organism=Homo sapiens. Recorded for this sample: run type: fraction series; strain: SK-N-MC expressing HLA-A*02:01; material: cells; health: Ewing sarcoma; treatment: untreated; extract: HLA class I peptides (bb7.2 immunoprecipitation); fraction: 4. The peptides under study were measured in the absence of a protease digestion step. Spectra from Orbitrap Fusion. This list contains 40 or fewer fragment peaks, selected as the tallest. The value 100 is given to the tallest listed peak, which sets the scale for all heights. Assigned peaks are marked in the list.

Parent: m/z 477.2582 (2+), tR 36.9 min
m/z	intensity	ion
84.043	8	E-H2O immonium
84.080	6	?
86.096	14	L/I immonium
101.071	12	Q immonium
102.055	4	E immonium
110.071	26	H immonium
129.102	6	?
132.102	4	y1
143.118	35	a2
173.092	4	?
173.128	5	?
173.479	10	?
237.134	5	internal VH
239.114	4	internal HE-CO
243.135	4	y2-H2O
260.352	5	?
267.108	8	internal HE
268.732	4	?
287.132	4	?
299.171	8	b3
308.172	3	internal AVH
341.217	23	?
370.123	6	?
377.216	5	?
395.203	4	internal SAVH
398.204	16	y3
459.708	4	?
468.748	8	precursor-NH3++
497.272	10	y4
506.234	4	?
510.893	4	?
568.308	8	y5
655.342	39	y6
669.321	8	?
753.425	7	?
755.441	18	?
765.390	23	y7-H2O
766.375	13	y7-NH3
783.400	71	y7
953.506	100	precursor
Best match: AVQSAVHEL, confident
Formula: C41H68N12O14
Error: +4.2 ppm
Backbone bonds with an ion: 6 of 8
Residues the ladder does not order: A1-V2, H7-E8